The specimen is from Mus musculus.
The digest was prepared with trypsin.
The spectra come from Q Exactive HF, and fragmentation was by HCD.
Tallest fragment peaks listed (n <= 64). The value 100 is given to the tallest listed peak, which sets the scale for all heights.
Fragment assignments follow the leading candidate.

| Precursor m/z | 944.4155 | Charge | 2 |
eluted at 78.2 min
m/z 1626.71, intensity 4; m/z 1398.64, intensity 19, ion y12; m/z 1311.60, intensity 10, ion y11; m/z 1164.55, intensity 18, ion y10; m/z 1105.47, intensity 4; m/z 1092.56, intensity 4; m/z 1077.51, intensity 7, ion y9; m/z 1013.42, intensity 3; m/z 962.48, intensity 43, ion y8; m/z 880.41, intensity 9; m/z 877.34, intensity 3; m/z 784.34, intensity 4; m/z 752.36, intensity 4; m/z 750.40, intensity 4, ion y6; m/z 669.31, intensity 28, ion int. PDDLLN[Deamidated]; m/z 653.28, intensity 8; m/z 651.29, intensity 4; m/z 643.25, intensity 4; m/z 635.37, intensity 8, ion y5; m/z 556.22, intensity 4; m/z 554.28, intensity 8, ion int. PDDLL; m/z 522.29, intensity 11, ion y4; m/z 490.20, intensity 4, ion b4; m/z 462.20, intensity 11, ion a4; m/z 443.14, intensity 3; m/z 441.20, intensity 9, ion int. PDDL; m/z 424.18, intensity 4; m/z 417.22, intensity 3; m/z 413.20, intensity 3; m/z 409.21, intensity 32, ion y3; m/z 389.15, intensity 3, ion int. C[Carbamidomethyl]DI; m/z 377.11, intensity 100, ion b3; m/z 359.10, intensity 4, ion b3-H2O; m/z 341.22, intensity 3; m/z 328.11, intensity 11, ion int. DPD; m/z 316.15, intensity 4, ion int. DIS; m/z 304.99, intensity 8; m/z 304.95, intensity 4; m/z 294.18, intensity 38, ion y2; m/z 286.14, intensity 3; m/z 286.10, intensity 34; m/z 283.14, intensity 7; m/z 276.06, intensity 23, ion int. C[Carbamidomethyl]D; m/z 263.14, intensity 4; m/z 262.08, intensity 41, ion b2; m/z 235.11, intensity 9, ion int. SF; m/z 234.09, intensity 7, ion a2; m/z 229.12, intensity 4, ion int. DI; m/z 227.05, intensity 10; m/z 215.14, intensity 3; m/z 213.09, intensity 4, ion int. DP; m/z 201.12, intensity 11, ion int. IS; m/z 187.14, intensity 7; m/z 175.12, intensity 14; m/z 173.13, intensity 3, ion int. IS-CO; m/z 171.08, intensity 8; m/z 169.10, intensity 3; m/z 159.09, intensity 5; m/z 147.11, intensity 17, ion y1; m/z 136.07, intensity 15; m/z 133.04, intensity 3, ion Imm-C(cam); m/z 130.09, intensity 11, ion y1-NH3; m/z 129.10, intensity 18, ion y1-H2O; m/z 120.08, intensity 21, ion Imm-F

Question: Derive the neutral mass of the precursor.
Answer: It is 1886.816 Da, since (m/z − 1.00728) × 2 gives that value.

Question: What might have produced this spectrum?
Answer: TC[Carbamidomethyl]DISFSDPDDLLN[Deamidated]FK (99%)

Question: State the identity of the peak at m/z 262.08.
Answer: The annotation at m/z 262.08 is b2, which stands for the first 2 residues (TC), charge 1+.

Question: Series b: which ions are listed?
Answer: b2, b3 and b4.

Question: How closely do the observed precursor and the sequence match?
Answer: We calculate m/z 944.4195, so the error is -4.2 ppm.